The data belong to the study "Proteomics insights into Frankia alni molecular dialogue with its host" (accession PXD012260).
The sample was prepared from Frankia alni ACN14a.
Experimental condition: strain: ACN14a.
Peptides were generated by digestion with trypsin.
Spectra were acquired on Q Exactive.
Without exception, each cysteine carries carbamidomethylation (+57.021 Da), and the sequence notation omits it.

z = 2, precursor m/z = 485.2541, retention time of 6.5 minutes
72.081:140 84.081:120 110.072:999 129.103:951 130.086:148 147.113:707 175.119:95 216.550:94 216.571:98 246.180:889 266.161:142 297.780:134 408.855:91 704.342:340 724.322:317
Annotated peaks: 72.081 (immonium V), 84.081 (immonium K-NH3), 110.072 (immonium H), 129.103 (y1-H2O), 130.086 (y1-NH3), 147.113 (y1), 246.180 (y2), 266.161 (b2), 704.342 (y6), 724.322 (b6)
Putative peptide: HKIDDDVK
Match confidence: 90%
Next best: none close
Chemical formula: C41H68N12O15 | Share of listed intensity explained: 90% | Bonds covered: 3 of 7 | Protein: ABC transporter ATP-binding protein (Partial match) (FRAAL1238, Q0RRC1) | Location: 264-271 | Order not shown by the fragments: H1-K2, I3-D6